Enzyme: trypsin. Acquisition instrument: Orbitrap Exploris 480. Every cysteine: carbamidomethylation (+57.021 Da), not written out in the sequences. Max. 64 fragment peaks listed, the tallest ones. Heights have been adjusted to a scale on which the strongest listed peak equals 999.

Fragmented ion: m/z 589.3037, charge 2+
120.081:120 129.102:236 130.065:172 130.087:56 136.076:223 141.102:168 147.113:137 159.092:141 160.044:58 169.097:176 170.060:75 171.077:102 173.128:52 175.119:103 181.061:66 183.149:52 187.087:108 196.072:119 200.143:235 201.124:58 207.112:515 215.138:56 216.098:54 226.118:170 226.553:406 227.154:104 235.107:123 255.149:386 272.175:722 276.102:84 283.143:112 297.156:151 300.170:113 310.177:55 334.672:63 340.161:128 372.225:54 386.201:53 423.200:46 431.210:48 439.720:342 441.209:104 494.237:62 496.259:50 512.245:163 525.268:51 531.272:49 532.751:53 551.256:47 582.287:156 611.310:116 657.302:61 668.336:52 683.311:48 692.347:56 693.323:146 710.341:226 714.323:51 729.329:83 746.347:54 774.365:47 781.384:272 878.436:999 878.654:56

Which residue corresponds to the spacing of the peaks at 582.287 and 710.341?
Gap 128.054: glutamine (Q), residue mass 128.059.

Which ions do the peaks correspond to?
| m/z | ion |
|---|---|
| 147.11 | y1 +K |
| 310.18 | y2 +Y |
| 525.27 | y5 +GSA |
| 582.29 | y6 +G |
| 710.34 | y7 +Q |
| 781.38 | y8 +A |
| 878.44 | y9 +P |
| 439.72 | y9++ |
| 496.26 | y10++ +L |
| 300.17 | b2 +WL |
| 129.10 | y1-H2O |
| 130.09 | y1-NH3 |
| 431.21 | y9-NH3++ |
| 692.35 | b7-H2O |
| 272.18 | a2 |
| 141.10 | PA-CO internal |
| 169.10 | PA internal |
| 207.11 | AY-CO internal |
| 216.10 | GSA internal |
| 235.11 | AY internal |
| 297.16 | PAQ internal |
| 136.08 | imm Y |
| 159.09 | imm W |

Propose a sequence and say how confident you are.
WLPAQGGSAYK
Confidence: confident

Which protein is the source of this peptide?
ABC-type sugar transport system, periplasmic component (Ferpe_1216, H9UCR1), residues 341 to 351.

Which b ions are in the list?
b2.

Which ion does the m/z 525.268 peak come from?
The peak at m/z 525.268 belongs to y5, i.e. the last 5 residues (GSAYK), charge 1+.

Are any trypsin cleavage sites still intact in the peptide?
No missed sites.